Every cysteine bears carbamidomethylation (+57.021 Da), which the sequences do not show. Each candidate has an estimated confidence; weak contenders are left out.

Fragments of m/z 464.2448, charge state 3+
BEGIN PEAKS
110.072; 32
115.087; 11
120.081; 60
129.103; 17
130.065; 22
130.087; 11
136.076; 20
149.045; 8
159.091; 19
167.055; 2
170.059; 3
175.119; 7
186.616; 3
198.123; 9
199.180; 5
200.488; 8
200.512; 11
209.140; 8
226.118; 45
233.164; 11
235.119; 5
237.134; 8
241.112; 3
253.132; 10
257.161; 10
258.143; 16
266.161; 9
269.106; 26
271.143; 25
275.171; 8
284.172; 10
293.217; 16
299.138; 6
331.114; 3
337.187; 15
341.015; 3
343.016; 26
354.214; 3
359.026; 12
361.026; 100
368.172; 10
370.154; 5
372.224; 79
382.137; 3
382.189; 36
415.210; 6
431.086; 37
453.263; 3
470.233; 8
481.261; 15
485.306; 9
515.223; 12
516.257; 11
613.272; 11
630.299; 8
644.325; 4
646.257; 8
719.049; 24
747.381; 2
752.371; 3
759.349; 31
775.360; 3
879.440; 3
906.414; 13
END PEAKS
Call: IMHVYDFLPQK
P(correct): 0.99
Explained intensity: 40%; Backbone bonds with an ion: 7 of 10; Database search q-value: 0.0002; Organism: Apis mellifera; Measured neutral mass: 1389.713 Da; Stretches of unproven order: I1-H3, Q10-K11
Marked peaks:
BEGIN PEAKS
110.072; 32 <H immonium>
115.087; 11 <?>
120.081; 60 <F immonium>
129.103; 17 <y1-H2O>
130.065; 22 <?>
130.087; 11 <y1-NH3>
136.076; 20 <Y immonium>
149.045; 8 <?>
159.091; 19 <?>
167.055; 2 <?>
170.059; 3 <?>
175.119; 7 <?>
186.616; 3 <y3++>
198.123; 9 <?>
199.180; 5 <?>
200.488; 8 <?>
200.512; 11 <?>
209.140; 8 <?>
226.118; 45 <?>
233.164; 11 <?>
235.119; 5 <?>
237.134; 8 <?>
241.112; 3 <?>
253.132; 10 <?>
257.161; 10 <y2-H2O>
258.143; 16 <y2-NH3>
266.161; 9 <?>
269.106; 26 <?>
271.143; 25 <?>
275.171; 8 <y2>
284.172; 10 <?>
293.217; 16 <?>
299.138; 6 <?>
331.114; 3 <?>
337.187; 15 <?>
341.015; 3 <?>
343.016; 26 <?>
354.214; 3 <y3-H2O>
359.026; 12 <?>
361.026; 100 <?>
368.172; 10 <int(MHV)>
370.154; 5 <?>
372.224; 79 <y3>
382.137; 3 <?>
382.189; 36 <b3>
415.210; 6 <?>
431.086; 37 <?>
453.263; 3 <a4>
470.233; 8 <?>
481.261; 15 <b4>
485.306; 9 <y4>
515.223; 12 <int(HVYD)>
516.257; 11 <?>
613.272; 11 <?>
630.299; 8 <?>
644.325; 4 <b5>
646.257; 8 <?>
719.049; 24 <?>
747.381; 2 <?>
752.371; 3 <?>
759.349; 31 <b6>
775.360; 3 <?>
879.440; 3 <?>
906.414; 13 <b7>
END PEAKS

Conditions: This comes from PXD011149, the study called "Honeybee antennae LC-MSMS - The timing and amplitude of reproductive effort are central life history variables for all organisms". Organism of origin: Apis mellifera. The study asks why honey bees selected for royal jelly production raise far more queens, focusing on sensory differences in nurse bees. Antennal proteomes of nurse bees from unselected Italian bees and royal jelly bees (3 colonies each) were compared by label-free quantification. Proteolysis: trypsin. For these measurements the instrument was Q Exactive.